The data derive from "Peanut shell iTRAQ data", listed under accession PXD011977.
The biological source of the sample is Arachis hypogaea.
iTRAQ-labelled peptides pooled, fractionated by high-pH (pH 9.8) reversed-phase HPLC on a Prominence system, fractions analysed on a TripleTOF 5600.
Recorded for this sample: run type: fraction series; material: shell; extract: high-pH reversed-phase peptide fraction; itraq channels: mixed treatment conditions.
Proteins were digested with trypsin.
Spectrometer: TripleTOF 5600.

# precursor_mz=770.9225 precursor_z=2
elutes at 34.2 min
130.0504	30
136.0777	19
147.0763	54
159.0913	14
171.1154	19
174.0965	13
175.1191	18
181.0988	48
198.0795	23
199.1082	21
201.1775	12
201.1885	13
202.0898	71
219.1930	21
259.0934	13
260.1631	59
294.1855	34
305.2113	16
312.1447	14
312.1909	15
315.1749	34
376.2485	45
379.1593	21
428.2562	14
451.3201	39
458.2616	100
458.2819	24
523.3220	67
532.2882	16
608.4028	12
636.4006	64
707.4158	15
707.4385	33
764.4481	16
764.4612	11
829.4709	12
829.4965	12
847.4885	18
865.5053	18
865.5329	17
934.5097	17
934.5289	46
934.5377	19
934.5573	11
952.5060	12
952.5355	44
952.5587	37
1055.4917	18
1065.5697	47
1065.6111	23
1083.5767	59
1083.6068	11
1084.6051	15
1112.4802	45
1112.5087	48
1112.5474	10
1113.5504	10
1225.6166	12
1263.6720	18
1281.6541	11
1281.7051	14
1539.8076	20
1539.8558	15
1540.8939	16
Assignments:
ion	m/z
y1	147.08
y2	260.16
y4	458.26
b1	376.25
b2	523.32
b3	636.40
b4	707.44
b5	764.46
b6	865.51
b7	952.54
b8	1083.58
y1-NH3	130.05
b6-H2O	847.49
b7-H2O	934.53
b8-H2O	1065.57
b10-H2O	1263.67
a3	608.40
int PT-H2O	181.10
int PT	199.11
int PTL	312.19
whole tag	305.21
Candidate sequences:
1) [iTRAQ8plex]-AFIAGTSMPTLQ, probability 99%
Theoretical neutral mass: 1539.8274 Da
Precursor error: +2.0 ppm